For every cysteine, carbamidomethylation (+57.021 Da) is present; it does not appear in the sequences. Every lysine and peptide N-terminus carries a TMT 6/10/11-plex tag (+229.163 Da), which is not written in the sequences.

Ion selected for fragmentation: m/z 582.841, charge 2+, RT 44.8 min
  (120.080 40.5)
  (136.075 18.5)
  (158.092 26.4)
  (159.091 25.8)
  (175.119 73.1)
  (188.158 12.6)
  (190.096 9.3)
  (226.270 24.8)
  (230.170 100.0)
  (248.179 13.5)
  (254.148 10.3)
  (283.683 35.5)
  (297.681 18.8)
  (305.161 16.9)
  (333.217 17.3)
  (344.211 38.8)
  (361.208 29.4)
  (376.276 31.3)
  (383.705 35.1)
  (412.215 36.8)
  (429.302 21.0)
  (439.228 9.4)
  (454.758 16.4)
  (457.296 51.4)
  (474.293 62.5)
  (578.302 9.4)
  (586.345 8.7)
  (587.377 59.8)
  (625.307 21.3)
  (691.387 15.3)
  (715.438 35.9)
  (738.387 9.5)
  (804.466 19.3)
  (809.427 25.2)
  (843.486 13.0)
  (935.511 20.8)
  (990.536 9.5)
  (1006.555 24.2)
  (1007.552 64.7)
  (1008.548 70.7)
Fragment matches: 175.12 is y(1), 578.30 is y(4), 691.39 is y(5), 804.47 is y(6), 361.21 is b(1), 474.29 is b(2), 587.38 is b(3), 715.44 is b(4), 843.49 is b(5), 158.09 is y(1)-17, 305.16 is y(2)-17, 333.22 is a(1), 120.08 is immonium F, 230.17 is intact tag
Hits:
- MLIQQFR - 99%
Elemental formula: C50[13C]4H90N13[15N]O12S
Theoretical neutral mass: 1163.6688 Da
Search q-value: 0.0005
Protein: E3 ubiquitin-protein transferase MAEA (MAEA, Q7L5Y9)
Protein positions: 265-271
Species: Homo sapiens
Neutral mass: 1163.667 Da

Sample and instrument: Sampled organism(s): Homo sapiens. Recorded for this sample: strain: SaOS-2; material: osteosarcoma cells; tmt mix: MST4 overexpression and empty vector control, three replicates each. The digest was prepared with trypsin. Mass spectrometer Orbitrap Fusion, fragmentation HCD.